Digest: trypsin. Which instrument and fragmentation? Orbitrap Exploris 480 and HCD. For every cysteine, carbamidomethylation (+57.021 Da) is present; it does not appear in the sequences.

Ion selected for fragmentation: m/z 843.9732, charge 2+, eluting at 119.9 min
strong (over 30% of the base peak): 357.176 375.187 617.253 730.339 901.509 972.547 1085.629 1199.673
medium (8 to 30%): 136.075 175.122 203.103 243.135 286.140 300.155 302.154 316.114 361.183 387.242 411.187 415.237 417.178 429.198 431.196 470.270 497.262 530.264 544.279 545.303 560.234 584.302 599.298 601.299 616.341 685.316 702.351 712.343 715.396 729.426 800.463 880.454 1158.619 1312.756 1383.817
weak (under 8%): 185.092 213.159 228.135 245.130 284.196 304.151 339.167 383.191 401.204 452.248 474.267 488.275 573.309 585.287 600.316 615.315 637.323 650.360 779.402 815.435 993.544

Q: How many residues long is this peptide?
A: Length: 17 residues.

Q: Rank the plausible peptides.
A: TTTAINLATALAAIGER - very high

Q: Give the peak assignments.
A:
| m/z | ion |
|---|---|
| 175.122 | y(1) |
| 185.092 | b(2)-H2O |
| 203.103 | b(2) |
| 228.135 | int IN |
| 286.140 | b(3)-H2O |
| 300.155 | int IGE |
| 304.151 | b(3) |
| 357.176 | b(4)-H2O |
| 361.183 | y(3) |
| 375.187 | b(4) |
| 474.267 | y(4) |
| 488.275 | b(5) |
| 545.303 | y(5) |
| 584.302 | b(6)-H2O |
| 585.287 | b(6)-NH3 |
| 616.341 | y(6) |
| 715.396 | b(7) |
| 729.426 | y(7) |
| 800.463 | y(8) |
| 901.509 | y(9) |
| 972.547 | y(10) |
| 1085.629 | y(11) |
| 1199.673 | y(12) |
| 1312.756 | y(13) |

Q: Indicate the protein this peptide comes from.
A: Chromosome partitioning protein ParA (parA1, Q1MA21, Rhizobium johnstonii), residues 21 to 37 (shared; other genes: 6).

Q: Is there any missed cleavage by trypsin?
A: Zero.

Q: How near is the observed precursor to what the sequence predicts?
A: The theoretical value, m/z 843.9729, yields a relative error of +0.4 ppm.

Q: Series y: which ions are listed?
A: y1, y3, y4, y5, y6, y7, y8, y9, y10, y11, y12 and y13.